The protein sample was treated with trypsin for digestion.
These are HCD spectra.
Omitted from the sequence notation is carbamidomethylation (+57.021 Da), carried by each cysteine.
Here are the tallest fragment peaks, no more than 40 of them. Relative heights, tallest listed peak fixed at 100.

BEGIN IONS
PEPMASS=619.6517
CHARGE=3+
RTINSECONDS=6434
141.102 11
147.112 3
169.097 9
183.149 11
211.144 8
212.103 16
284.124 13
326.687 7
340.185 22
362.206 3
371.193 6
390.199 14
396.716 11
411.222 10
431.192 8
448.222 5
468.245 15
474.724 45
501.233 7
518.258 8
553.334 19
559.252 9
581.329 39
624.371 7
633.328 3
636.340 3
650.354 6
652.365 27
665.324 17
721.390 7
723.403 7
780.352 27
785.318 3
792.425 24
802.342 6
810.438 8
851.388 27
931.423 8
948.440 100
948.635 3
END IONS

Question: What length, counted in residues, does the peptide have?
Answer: Residues: 18.

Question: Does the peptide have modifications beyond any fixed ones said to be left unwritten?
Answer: No, none to report.

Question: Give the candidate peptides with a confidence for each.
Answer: PIEAGLAASVPADFQNEK
Posterior probability: 99%

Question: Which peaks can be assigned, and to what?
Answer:
y8	948.440
y8²⁺	474.724
b6	581.329
b7	652.365
y7	851.388
y6	780.352
b9-H2O	792.425
b3	340.185
a6	553.334
y5	665.324
b5	468.245
y3	390.199
internal-PAD	284.124
internal-PA-CO	141.102
a2	183.149
b4	411.222
internal-PA	169.097
internal-PADFQ	559.252
b9	810.438
b2	211.144
y8-NH3	931.423
y4	518.258
internal-PADF	431.192
a7	624.371
b8	723.403
y4-NH3	501.233
internal-IEAG	371.193
y1	147.112

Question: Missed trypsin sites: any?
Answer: No missed cleavages.

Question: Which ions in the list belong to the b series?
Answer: b2, b3, b4, b5, b6, b7, b8 and b9.